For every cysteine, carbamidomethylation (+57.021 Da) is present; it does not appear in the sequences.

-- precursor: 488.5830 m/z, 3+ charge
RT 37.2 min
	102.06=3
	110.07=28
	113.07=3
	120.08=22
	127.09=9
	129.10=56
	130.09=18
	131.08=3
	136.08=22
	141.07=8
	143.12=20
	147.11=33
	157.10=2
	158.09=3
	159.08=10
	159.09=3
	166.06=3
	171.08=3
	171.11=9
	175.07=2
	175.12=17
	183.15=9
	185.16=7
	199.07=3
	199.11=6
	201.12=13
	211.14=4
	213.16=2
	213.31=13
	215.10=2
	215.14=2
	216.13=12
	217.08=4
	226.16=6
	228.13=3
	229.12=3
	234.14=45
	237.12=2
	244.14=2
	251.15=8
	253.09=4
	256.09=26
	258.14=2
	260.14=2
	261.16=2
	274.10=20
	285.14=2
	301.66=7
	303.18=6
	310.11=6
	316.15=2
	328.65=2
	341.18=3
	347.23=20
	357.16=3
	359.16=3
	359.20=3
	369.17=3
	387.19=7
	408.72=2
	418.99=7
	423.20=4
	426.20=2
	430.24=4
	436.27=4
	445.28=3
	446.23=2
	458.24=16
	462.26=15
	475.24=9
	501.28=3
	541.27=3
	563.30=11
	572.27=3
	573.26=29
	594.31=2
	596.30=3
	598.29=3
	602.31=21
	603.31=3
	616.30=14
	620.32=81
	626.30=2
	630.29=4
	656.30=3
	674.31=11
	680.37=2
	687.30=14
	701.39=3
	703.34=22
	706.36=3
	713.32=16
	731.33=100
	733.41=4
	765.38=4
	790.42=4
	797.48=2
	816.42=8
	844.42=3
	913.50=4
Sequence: DSRVDTGLGTDISK
Certainty: high
Mods: none
Chemical formula: C59H102N18O25
Calculated monoisotopic mass: 1462.7264 Da
Mass error: +0.6 ppm
Explained intensity: 68%
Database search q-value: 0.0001
Neutral mass: 1462.727 Da
Order taken from the database: D1-V4
Ions assigned: y1-H2O (129.10), y1-NH3 (130.09), int(TG-CO) (131.08), int(TG-H2O) (141.07), int(GL-CO) (143.12), y1 (147.11), int(TG) (159.08), int(GL) (171.11), a2 (175.07), int(DT-H2O) (199.07), int(IS) (201.12), int(VD) (215.10), y2-H2O (216.13), int(DT) (217.08), int(GLG) (228.13), int(DI) (229.12), y2 (234.14), int(SR) (244.14), int(DTG-H2O) (256.09), int(DTG) (274.10), y6-H2O²⁺ (301.66), int(VDT) (316.15), b6-H2O²⁺ (328.65), y3 (347.23), b7-H2O²⁺ (357.16), int(DTGL) (387.19), a4 (430.24), b4 (458.24), y4 (462.26), y5 (563.30), b5 (573.26), y6-H2O (602.31), y6 (620.32), b6-H2O (656.30), b6 (674.31), a7 (703.34), b7-H2O (713.32), b7 (731.33), y7 (733.41), y8 (790.42), a8 (816.42), b8 (844.42)

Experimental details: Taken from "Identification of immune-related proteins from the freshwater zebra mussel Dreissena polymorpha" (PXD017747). The origin of the sample is Dreissena polymorpha. The digest was prepared with trypsin. Instrument for these spectra: Q Exactive HF.